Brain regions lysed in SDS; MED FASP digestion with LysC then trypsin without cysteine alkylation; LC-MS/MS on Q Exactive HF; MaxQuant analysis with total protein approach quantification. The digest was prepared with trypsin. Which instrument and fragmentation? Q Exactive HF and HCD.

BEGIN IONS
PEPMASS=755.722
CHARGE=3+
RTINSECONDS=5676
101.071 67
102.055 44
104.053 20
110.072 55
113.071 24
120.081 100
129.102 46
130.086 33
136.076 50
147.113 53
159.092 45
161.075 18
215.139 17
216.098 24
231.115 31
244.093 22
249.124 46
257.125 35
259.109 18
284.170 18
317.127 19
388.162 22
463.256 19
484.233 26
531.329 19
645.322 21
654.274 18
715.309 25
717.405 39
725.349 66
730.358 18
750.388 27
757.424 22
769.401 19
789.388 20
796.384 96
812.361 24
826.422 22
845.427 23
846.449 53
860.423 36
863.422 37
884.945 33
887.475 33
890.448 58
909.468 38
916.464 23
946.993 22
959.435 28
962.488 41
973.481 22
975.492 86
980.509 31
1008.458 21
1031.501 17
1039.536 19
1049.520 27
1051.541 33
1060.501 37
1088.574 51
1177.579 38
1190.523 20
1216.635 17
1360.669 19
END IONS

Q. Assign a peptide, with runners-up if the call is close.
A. GMQIRYNVSQLEEWLRDK
How sure: confident
Competing matches: -

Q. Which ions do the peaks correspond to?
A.
ion	m/z
y(7)	975.492
Q immonium	101.071
y(1)	147.113
y(6)	846.449
y(8)	1088.574
Y immonium	136.076
y(1)-H2O	129.102
W immonium	159.092
E immonium	102.055
b(8)	962.488
y(5)	717.405
y(14)-H2O++	909.468
b(10)	1177.579
b(7)	863.422
y(1)-NH3	130.086
b(9)	1049.520
M immonium	104.053
b(3)	317.127
y(4)	531.329
a(2)	161.075
b(9)-H2O	1031.501
y(9)	1216.635

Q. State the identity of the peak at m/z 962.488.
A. Identity of m/z 962.488: b(8) - the first 8 residues (GMQIRYNV), charge 1+.

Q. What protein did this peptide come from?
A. Unconventional myosin-Va (Myo5a, Q99104), residues 1714 to 1731.